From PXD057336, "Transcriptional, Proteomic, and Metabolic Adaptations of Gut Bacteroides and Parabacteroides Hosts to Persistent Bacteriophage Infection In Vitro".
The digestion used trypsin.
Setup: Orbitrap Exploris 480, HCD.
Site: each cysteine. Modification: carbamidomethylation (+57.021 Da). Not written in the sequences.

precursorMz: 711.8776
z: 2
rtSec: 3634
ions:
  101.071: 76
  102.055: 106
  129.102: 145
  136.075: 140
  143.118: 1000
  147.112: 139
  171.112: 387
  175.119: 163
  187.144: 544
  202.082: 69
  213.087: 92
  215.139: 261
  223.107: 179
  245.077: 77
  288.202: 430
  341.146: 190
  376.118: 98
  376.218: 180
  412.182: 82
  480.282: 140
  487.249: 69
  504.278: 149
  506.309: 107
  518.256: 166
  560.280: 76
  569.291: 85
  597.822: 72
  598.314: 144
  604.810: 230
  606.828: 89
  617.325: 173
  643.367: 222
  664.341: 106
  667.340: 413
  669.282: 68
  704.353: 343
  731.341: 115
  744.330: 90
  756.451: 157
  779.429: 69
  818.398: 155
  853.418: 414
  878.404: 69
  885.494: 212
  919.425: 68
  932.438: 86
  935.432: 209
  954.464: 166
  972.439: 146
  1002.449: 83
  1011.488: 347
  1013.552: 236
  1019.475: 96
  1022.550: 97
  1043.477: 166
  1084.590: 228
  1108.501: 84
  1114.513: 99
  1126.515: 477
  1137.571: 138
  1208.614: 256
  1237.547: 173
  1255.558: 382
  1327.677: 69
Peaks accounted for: a2 at 187.144 | b2 at 215.139 | y11 at 1208.614 | y11 2+ at 604.810 | y1-H2O at 129.102 | y4 at 480.282 | Imm-Y at 136.075 | y1 at 147.112 | y10 at 1137.571 | y9 at 1022.550 | y10 2+ at 569.291 | y7 at 779.429
Putative peptide: TIAN[Deamidated]DKLADYGLK, 80%
Measured neutral mass: 1421.741 Da